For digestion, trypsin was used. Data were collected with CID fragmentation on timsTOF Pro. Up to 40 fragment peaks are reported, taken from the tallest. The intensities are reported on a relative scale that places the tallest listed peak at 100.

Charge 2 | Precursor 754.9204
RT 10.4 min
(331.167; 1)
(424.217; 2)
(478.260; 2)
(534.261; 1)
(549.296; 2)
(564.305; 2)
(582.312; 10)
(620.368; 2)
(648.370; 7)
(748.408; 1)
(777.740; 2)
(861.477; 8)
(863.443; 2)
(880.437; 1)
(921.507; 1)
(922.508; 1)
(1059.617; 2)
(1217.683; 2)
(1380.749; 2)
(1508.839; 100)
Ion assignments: 424.217 -> y3, 861.477 -> y7, 1059.617 -> y9, 1217.683 -> y11, 1380.749 -> y12, 549.296 -> b5, 648.370 -> b6, 534.261 -> y4-H2O, 1508.839 -> parent
Candidate: KYSAVVPVIQYNK
Conf.: very high
Close rivals: nothing close
Modified residues: none
Elemental formula: C71H113N17O19
Calculated monoisotopic mass: 1507.8399 Da
Mass error: -9.0 ppm
Share of listed intensity explained: 83%
Bonds covered: 6 of 12
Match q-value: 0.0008
Measured neutral mass: 1507.826 Da
Peptide ends: one end was not made by the enzyme